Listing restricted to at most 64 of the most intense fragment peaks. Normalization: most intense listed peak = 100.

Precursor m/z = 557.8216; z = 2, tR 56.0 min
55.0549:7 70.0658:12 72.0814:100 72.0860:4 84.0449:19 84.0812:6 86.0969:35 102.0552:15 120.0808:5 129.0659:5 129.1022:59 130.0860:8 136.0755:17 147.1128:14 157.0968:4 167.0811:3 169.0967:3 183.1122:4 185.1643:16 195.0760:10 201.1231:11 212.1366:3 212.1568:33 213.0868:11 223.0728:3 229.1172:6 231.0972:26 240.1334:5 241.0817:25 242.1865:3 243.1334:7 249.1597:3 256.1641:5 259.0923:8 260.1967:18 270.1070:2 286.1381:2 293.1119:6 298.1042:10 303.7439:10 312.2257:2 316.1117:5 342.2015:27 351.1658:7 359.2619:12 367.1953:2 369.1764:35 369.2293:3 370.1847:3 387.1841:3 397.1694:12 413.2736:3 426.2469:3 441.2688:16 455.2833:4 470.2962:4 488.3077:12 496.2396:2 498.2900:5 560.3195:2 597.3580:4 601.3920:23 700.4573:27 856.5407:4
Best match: EEGVVLEVIK (prob. 0.99)
Chemical formula: C50H87N11O17; Monoisotopic mass: 1113.6281 Da; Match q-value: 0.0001; Residues whose order the peaks leave open: none
Peak assignments: imm. V = 72.0814, imm. E-H2O = 84.0449, imm. K-NH3 = 84.0812, imm. L/I = 86.0969, a_1 = 102.0552, y_1-H2O = 129.1022, y_1-NH3 = 130.0860, y_1 = 147.1128, int(GV) = 157.0968, int(EV-CO) = 201.1231, int(EV) = 229.1172, a_2 = 231.0972, b_2-H2O = 241.0817, y_2-H2O = 242.1865, int(LE) = 243.1334, int(GVV) = 256.1641, b_2 = 259.0923, y_2 = 260.1967, int(EGV) = 286.1381, b_3-H2O = 298.1042, int(VVL) = 312.2257, b_3 = 316.1117, int(VLE) = 342.2015, y_3 = 359.2619, b_4-H2O = 397.1694, int(VVLE) = 441.2688, int(LEVI) = 455.2833, y_4-H2O = 470.2962, y_4 = 488.3077, b_5-H2O = 496.2396, y_5 = 601.3920, y_6 = 700.4573

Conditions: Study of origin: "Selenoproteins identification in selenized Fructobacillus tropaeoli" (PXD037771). The sample material stems from Fructobacillus tropaeoli. The study examines how the lactic acid bacterium Fructobacillus tropaeoli CRL 2034 makes selenoproteins. Cells were grown with 0 or 5 ppm selenium, and their cell-free extracts were separated by size-exclusion chromatography with selenium detection by ICP-MS. The main selenium peak was then digested and analysed by shotgun proteomics. Sample details: strain: CRL 2034; material: cell-free extract; medium: MRSf; time: 24 h growth; extract: size-exclusion chromatography selenium peak fraction, trypsin digest. Digestion of the proteins employed trypsin. The mass spectrometer used was Q Exactive HF, with HCD as the fragmentation method.